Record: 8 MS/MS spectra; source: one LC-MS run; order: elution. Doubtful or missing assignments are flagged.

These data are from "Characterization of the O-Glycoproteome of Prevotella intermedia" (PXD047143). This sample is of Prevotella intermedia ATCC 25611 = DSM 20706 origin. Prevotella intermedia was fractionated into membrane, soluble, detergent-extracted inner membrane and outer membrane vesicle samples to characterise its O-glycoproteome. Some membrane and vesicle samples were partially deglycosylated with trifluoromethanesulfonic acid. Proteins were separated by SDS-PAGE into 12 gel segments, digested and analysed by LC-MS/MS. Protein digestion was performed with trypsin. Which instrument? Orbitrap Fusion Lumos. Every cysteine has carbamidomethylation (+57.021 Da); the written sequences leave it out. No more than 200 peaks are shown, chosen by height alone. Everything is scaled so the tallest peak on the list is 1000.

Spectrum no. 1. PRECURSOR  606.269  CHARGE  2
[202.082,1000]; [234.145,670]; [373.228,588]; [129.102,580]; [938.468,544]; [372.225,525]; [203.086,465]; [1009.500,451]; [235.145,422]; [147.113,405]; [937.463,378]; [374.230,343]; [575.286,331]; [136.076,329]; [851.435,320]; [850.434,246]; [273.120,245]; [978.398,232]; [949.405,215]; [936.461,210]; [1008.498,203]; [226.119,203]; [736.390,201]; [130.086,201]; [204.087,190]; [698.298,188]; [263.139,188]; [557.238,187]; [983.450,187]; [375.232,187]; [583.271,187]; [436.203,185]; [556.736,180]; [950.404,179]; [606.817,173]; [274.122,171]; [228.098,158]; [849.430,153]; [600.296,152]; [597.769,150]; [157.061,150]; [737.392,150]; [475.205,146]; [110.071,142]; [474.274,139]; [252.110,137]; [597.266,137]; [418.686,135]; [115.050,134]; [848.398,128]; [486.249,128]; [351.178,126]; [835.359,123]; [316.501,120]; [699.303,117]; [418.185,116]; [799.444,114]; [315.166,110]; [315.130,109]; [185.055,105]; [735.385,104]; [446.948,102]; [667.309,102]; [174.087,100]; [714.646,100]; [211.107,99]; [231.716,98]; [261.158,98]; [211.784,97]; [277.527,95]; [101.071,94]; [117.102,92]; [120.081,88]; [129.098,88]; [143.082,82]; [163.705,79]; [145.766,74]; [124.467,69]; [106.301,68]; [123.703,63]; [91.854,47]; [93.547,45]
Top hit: VYNHDFSDSK - 0.75
Peak annotations:
110.07	immonium H
120.08	immonium F
129.10	y1-18
130.09	y1-17
136.08	immonium Y
147.11	y1
234.15	y2
235.15	a2
263.14	b2
418.19	y7(2+)
436.20	y4
475.21	y8(2+)
556.74	y9(2+)
557.24	y9(2+) M+1
583.27	y5
597.27	p-18(2+)
597.77	p-18(2+) M+1
698.30	y6
699.30	y6 M+1
835.36	y7
949.41	y8
950.40	a8
978.40	b8

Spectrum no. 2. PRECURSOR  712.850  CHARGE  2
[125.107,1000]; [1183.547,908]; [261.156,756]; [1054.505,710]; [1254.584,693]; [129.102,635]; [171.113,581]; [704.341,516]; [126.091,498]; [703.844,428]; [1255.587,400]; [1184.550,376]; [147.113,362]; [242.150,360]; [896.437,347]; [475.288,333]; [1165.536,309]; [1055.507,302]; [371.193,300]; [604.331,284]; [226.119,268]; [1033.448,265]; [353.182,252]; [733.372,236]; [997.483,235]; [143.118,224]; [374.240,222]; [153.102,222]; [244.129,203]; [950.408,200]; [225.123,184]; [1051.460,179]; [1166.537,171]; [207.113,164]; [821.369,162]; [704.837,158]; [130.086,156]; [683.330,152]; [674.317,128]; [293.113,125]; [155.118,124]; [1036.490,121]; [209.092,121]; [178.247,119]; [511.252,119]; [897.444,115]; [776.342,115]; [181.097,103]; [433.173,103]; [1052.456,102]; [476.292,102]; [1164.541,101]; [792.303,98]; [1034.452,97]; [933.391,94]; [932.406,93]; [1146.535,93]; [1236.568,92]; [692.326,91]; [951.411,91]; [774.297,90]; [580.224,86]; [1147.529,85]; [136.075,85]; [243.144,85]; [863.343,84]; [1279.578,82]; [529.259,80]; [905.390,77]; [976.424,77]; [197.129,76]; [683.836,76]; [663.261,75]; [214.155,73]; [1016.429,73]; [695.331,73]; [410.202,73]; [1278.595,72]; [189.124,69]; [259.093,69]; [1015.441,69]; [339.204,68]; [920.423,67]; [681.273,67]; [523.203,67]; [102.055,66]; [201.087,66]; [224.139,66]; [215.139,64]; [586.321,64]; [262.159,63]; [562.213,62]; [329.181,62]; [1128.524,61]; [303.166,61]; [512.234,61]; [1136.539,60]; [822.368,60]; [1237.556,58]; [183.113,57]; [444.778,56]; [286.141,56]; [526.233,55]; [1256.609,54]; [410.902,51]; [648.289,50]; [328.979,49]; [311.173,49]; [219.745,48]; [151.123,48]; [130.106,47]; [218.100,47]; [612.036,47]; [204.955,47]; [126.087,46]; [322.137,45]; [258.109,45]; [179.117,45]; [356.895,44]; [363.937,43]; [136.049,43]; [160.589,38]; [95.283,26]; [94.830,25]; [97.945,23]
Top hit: (ac)-KAEGTYEETLNK - 0.90
Calculated mass: 1423.6831 Da; Residues the ladder does not order: none
Peak annotations:
102.06	immonium E
129.10	y1-18
130.09	y1-17
130.11	y1-18 M+1
136.08	immonium Y
143.12	a1
147.11	y1
171.11	b1
197.13	internal TL-18
201.09	internal AE
214.16	a2
215.14	internal TL
224.14	b2-18
225.12	b2-17
242.15	b2
243.14	y2-18
244.13	y2-17
258.11	internal AEG
259.09	internal EE
261.16	y2
262.16	y2 M+1
293.11	internal YE
311.17	internal TLN-18
329.18	internal TLN
353.18	b3-18
371.19	b3
374.24	y3
410.20	b4-18
475.29	y4
476.29	y4 M+1
511.25	b5-18
512.23	b5-17
523.20	internal TYEE
526.23	b9(2+)
529.26	b5
586.32	y5-18
604.33	y5
674.32	b6-18
692.33	b6
703.84	p-18(2+)
704.34	p-17(2+)
704.84	p-17(2+) M+1
733.37	y6
821.37	b7
822.37	b7 M+1
896.44	y7
897.44	y7 M+1
932.41	b8-18
933.39	b8-17
950.41	b8
951.41	b8 M+1
997.48	y8
1033.45	b9-18
1034.45	b9-18 M+1
1036.49	y9-18
1051.46	b9
1052.46	b9 M+1
1054.51	y9
1055.51	y9 M+1
1146.54	b10-18
1147.53	b10-18 M+1
1164.54	b10
1165.54	y10-18
1166.54	y10-18 M+1
1183.55	y10
1184.55	y10 M+1
1236.57	y11-18
1237.56	y11-17
1254.58	y11
1255.59	y11 M+1
1278.60	b11

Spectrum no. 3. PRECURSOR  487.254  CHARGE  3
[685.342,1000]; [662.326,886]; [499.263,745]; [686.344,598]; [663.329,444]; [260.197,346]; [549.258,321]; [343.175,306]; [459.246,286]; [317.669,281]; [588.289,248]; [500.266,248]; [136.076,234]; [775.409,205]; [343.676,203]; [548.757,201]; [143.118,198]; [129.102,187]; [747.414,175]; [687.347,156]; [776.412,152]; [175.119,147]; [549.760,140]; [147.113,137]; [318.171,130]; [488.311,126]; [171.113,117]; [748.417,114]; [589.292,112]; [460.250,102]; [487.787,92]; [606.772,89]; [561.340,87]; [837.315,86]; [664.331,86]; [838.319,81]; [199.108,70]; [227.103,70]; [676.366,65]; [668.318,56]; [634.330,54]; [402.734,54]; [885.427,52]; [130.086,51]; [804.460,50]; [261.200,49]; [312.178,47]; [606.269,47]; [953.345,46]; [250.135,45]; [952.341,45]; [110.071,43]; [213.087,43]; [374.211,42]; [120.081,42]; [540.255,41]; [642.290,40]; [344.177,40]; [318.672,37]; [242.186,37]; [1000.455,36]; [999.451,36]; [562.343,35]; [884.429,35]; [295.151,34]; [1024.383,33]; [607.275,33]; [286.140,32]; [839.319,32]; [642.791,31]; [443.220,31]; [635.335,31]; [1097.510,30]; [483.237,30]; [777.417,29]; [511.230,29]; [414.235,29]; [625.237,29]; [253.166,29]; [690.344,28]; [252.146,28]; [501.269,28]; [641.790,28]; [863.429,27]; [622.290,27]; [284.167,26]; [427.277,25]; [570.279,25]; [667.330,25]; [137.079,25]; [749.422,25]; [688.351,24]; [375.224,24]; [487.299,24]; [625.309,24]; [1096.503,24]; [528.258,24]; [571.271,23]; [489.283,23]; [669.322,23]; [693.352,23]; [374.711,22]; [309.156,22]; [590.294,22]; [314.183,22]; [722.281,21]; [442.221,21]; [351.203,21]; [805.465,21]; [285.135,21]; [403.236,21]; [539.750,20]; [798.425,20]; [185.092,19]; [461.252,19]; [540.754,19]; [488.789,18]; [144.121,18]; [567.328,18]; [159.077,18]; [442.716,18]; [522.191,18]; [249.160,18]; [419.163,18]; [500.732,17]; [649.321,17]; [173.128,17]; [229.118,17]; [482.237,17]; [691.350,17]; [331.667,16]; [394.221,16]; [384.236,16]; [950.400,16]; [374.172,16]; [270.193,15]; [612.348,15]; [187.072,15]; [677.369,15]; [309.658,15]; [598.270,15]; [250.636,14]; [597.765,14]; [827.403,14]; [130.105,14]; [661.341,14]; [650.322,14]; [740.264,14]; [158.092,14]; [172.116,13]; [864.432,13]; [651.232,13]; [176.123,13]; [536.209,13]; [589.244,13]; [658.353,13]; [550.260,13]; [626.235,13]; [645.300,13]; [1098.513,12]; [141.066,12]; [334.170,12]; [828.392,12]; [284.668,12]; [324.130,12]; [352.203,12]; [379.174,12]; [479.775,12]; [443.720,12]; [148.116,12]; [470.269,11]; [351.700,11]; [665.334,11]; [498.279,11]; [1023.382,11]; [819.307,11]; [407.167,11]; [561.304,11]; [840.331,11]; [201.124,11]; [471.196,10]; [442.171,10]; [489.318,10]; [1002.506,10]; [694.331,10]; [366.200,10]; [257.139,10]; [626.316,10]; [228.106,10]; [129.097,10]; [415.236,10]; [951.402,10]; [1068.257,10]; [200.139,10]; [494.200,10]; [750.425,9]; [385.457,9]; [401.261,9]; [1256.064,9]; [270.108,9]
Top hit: LRNDYLPEFHR - 0.99
Calculated mass: 1458.7368 Da; Residues the ladder does not order: L1-R2
Peak annotations:
110.07	immonium H
120.08	immonium F
136.08	immonium Y
137.08	immonium Y M+1
158.09	y1-17
175.12	y1
176.12	y1 M+1
199.11	internal PE-28
227.10	internal PE
228.11	internal PE M+1
250.14	b4(2+)
250.64	b4(2+) M+1
253.17	b2-17
257.14	internal FH-28
270.19	b2
285.14	internal FH
295.15	y2-17
312.18	y2
331.67	b5(2+)
334.17	y5-18(2+)
343.18	y5(2+)
343.68	y5(2+) M+1
344.18	y5(2+) M+2
374.17	internal PEF
384.24	b3
442.22	y3-17
459.25	y3
460.25	y3 M+1
461.25	y3 M+2
482.24	b4-17
499.26	b4
500.27	b4 M+1
501.27	b4 M+2
511.23	internal PEFH
570.28	y4-18
588.29	y4
589.29	y4 M+1
590.29	y4 M+2
634.33	a5
635.34	a5 M+1
645.30	b5-17
662.33	b5
663.33	b5 M+1
664.33	b5 M+2
665.33	b5 M+3
667.33	y5-18
668.32	y5-17
669.32	y5-17 M+1
685.34	y5
686.34	y5 M+1
687.35	y5 M+2
688.35	y5 M+3
747.41	a6
748.42	a6 M+1
749.42	a6 M+2
750.43	a6 M+3
775.41	b6
776.41	b6 M+1
777.42	b6 M+2
798.43	y6

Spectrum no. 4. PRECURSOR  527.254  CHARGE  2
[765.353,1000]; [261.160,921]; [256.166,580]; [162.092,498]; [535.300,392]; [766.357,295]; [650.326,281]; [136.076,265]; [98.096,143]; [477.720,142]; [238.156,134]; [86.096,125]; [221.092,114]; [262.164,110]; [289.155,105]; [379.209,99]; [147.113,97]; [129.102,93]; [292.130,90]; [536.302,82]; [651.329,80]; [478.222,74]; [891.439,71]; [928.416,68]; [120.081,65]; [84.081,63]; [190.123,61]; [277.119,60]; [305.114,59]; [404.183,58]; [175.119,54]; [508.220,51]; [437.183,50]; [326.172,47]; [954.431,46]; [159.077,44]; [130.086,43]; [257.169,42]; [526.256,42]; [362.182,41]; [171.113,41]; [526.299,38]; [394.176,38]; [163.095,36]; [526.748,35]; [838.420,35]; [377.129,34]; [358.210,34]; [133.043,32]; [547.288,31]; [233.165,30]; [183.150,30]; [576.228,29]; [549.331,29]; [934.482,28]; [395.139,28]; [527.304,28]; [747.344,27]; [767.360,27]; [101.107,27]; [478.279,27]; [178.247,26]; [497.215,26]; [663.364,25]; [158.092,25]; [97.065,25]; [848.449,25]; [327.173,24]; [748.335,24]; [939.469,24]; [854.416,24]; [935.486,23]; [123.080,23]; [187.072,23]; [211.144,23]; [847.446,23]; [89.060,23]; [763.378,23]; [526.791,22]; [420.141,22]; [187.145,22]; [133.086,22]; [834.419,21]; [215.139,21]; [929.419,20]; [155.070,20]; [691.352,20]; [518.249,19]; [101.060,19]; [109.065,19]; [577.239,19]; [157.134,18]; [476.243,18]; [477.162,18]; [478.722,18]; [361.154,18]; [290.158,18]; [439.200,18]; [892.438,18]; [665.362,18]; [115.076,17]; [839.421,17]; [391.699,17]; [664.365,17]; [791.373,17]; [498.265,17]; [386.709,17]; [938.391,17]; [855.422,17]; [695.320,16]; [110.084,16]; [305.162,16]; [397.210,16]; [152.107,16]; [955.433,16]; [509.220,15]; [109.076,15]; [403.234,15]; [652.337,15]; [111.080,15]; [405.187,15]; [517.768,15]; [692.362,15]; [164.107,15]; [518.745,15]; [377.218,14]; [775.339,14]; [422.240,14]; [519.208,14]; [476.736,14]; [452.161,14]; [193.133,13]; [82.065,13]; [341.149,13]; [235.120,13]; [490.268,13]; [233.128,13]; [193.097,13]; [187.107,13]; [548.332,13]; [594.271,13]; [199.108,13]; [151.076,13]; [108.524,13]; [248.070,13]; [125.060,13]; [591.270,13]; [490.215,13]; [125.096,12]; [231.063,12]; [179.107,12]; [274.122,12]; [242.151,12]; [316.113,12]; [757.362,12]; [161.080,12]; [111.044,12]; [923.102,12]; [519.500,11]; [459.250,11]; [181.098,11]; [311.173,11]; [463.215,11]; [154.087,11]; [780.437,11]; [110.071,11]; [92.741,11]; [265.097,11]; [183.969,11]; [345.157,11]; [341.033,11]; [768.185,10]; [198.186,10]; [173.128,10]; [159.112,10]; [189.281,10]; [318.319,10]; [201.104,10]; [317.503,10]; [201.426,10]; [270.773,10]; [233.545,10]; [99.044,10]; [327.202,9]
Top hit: (+26)-VYDDGVGFR - 0.70
Peak annotations:
98.10	a1
120.08	immonium F
136.08	immonium Y
158.09	y1-17
175.12	y1
231.06	internal DD
261.16	a2
262.16	a2 M+1
289.16	b2
290.16	b2 M+1
305.16	y2-17
362.18	y3-17
379.21	y3
404.18	b3
405.19	b3 M+1
478.28	y4
518.25	p-18(2+)
519.21	b4
535.30	y5
536.30	y5 M+1
576.23	b5
650.33	y6
651.33	y6 M+1
652.34	y6 M+2
747.34	y7-18
765.35	y7
766.36	y7 M+1
767.36	y7 M+2
928.42	y8
929.42	y8 M+1

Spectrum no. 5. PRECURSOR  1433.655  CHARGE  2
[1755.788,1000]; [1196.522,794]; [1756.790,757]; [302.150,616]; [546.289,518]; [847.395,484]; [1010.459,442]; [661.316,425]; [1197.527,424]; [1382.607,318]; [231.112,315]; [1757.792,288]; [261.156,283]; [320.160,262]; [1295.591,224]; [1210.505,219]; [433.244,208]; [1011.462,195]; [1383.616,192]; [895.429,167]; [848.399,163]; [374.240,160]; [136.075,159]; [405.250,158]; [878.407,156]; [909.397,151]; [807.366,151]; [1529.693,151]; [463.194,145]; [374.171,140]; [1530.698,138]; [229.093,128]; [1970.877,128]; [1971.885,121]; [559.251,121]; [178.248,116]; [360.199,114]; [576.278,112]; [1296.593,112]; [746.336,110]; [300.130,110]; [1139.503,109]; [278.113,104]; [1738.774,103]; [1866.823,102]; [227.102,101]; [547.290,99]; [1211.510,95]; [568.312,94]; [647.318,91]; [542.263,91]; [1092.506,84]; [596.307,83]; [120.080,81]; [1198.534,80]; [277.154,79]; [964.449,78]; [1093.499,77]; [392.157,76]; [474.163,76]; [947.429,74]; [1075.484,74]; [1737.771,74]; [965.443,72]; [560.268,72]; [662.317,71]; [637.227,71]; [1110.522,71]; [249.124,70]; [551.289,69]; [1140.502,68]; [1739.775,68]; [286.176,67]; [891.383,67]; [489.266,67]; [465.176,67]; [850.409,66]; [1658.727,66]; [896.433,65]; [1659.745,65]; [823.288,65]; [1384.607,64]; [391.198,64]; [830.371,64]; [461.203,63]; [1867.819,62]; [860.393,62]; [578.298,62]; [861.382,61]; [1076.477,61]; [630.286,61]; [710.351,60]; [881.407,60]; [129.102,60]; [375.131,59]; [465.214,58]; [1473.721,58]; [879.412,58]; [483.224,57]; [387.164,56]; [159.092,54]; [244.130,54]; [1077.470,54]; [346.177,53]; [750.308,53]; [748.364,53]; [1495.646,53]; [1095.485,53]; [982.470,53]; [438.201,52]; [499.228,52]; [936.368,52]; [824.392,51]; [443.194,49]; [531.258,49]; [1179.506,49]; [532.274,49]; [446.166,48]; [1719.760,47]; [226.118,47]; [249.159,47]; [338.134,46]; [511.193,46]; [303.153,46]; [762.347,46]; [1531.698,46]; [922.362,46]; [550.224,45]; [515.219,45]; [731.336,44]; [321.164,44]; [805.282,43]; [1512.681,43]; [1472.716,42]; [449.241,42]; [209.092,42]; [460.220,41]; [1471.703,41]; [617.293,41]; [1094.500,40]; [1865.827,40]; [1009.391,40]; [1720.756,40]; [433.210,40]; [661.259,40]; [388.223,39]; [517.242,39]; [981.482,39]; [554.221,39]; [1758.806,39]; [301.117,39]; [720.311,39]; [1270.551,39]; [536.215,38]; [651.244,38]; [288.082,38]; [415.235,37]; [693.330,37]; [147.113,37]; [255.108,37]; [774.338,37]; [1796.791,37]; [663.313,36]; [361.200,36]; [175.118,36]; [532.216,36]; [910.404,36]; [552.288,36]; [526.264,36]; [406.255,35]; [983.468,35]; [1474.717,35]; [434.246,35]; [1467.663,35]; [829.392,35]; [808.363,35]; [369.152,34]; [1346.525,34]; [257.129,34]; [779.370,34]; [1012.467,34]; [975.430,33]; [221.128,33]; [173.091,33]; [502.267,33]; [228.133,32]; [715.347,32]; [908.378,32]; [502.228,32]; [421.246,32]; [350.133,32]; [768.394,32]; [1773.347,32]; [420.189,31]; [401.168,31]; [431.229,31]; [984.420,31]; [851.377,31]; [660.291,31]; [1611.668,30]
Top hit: FTALYNNASQPEFSVGEYWDGDINK at M+1 - 0.50; alternatively FTALYNNASQPEFSVGEYWDGDLNK at M+1 - 0.50
The I/L forms fit the peaks equally well.
Peak annotations for the leading candidate:
120.08	immonium F
129.10	y1-18
136.08	immonium Y
147.11	y1
159.09	immonium W
173.09	internal TA
209.09	internal PE-18
221.13	a2
226.12	internal QP
227.10	internal PE
228.13	internal IN
229.09	internal NN
231.11	b2-18
244.13	y2-17
249.12	b2
249.16	internal LY-28
261.16	y2
277.15	internal LY
278.11	internal YN
286.18	internal TAL
288.08	internal DGD
300.13	internal NNA
302.15	b3-18
303.15	b3-18 M+1
320.16	b3
321.16	b3 M+1
350.13	internal GEY
374.17	internal PEF
374.24	y3
387.16	internal NNAS
391.20	internal LYN
392.16	internal YNN
401.17	internal DGDI
405.25	a4
406.26	a4 M+1
415.24	b4-18
433.24	b4
434.25	b4 M+1
449.24	internal TALY
461.20	internal PEFS
463.19	internal YNNA
465.18	internal YWD
474.16	internal WDGD
489.27	y4
502.23	internal QPEF
536.22	internal GEYW
546.29	y5
547.29	y5 M+1
560.27	internal PEFSV
568.31	a5
578.30	b5-18
596.31	b5
617.29	internal PEFSVG
661.32	y6
662.32	y6 M+1
693.33	b6-17
710.35	b6
807.37	b7-17
808.36	b7-17 M+1
824.39	b7
829.39	y7-18
830.37	y7-17
847.40	y7
848.40	y7 M+1
895.43	b8
896.43	b8 M+1
964.45	b9-18
982.47	b9
983.47	b9 M+1
1010.46	y8
1011.46	y8 M+1
1012.47	y8 M+2
1092.51	b10-18
1110.52	b10
1139.50	y9
1140.50	y9 M+1
1179.51	y10-17
1196.52	y10
1197.53	y10 M+1
1198.53	y10 M+2
1295.59	y11
1296.59	y11 M+1
1529.69	y13
1530.70	y13 M+1
1531.70	y13 M+2
1658.73	y14
1737.77	y15-18
1738.77	y15-17
1739.78	y15-17 M+1
1755.79	y15
1756.79	y15 M+1
1757.79	y15 M+2
1758.81	y15 M+3
1865.83	y16-18
1866.82	y16-17
1867.82	y16-17 M+1
1970.88	y17
1971.89	y17 M+1

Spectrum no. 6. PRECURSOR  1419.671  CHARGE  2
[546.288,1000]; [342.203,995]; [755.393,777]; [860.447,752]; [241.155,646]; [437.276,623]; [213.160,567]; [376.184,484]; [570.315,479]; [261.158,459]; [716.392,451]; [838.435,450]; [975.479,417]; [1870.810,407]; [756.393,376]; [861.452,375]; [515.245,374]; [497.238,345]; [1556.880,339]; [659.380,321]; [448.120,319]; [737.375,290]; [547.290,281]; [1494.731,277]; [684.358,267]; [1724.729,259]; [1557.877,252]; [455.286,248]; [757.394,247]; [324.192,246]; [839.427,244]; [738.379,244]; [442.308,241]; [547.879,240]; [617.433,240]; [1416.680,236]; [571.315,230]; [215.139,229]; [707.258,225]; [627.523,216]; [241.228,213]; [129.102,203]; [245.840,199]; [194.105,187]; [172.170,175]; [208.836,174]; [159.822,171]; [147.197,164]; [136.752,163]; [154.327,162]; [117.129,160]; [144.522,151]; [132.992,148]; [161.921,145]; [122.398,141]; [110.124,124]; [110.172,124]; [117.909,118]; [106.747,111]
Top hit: (+26)-TLTLDNATISNTADEDYNGSGIGIDNK - 0.40
Peak annotations:
129.10	y1-18
213.16	a2
215.14	internal LT
241.16	b2
261.16	y2
324.19	b3-18
342.20	b3
376.18	y3
437.28	b4-18
455.29	b4
546.29	y5
547.29	y5 M+1
570.32	b5
571.32	b5 M+1
684.36	b6
716.39	y7
755.39	b7
756.39	b7 M+1
757.39	b7 M+2
838.44	b8-18
860.45	y9
861.45	y9 M+1

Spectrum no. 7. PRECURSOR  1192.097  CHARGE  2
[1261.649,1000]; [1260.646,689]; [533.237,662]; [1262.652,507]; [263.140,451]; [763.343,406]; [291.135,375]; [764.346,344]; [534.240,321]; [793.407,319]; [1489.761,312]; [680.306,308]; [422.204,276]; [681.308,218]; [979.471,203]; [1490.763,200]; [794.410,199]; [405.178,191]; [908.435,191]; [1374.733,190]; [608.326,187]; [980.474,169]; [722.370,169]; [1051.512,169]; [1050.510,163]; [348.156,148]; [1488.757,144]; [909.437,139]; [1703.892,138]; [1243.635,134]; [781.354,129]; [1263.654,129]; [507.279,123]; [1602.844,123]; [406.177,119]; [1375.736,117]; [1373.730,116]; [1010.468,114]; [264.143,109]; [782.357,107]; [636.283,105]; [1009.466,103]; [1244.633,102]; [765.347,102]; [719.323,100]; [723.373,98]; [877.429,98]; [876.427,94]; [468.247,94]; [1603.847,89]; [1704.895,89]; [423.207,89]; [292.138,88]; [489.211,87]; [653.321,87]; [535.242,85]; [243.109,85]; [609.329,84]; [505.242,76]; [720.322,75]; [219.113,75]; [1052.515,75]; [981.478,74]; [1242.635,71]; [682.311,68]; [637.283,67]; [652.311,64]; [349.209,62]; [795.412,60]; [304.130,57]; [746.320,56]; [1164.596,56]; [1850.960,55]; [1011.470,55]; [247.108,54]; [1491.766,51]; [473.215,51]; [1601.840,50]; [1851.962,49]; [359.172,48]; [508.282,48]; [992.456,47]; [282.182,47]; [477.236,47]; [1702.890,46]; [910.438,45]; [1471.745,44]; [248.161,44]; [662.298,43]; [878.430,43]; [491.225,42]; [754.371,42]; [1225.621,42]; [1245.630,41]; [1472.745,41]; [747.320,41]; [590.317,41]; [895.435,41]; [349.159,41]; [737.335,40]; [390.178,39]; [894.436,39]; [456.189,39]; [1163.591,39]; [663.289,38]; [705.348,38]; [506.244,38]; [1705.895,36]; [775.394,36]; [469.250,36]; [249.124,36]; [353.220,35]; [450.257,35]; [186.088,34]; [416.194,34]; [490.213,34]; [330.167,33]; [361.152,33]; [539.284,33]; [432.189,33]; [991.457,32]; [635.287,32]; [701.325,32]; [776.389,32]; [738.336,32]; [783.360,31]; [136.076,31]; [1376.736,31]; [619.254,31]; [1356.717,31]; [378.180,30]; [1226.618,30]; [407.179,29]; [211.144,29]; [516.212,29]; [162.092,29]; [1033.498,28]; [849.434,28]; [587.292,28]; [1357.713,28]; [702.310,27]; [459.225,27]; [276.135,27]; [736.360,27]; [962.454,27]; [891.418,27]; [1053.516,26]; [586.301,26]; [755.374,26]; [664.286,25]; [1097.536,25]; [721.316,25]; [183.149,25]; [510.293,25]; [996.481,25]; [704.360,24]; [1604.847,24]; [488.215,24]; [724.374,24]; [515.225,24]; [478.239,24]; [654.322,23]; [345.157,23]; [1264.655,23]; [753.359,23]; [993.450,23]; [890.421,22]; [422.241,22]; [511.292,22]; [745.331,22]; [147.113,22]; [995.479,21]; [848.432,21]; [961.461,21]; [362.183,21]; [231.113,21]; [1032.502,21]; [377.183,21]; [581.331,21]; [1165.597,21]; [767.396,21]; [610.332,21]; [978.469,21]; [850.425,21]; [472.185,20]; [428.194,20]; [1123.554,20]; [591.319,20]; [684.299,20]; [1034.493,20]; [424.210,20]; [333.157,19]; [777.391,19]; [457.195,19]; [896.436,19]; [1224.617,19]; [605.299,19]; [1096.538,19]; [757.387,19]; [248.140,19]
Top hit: unidentified

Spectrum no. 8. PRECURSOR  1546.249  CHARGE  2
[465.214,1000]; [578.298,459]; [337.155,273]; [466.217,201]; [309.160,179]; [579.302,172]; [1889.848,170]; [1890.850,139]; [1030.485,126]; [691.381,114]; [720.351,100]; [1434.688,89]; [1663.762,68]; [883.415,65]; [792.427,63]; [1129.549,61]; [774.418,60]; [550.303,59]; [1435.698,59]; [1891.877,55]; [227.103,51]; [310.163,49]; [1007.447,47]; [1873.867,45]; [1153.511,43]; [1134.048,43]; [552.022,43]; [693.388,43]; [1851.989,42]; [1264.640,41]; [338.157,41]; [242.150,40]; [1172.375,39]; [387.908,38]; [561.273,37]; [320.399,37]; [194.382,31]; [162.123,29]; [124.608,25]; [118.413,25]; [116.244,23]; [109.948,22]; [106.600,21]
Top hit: (+26)-YFQLLTPELAPEGGDASFVFYSEDNKK - 0.40
Peak annotations:
227.10	internal PE
242.15	internal QL
309.16	a2
310.16	a2 M+1
337.16	b2
338.16	b2 M+1
465.21	b3
466.22	b3 M+1
550.30	a4
561.27	b4-17
578.30	b4
579.30	b4 M+1
691.38	b5
720.35	y6
774.42	b6-18
792.43	b6
883.42	y7
1030.49	y8
1129.55	y9
1434.69	y12
1435.70	y12 M+1
1663.76	y15
1889.85	y17
1890.85	y17 M+1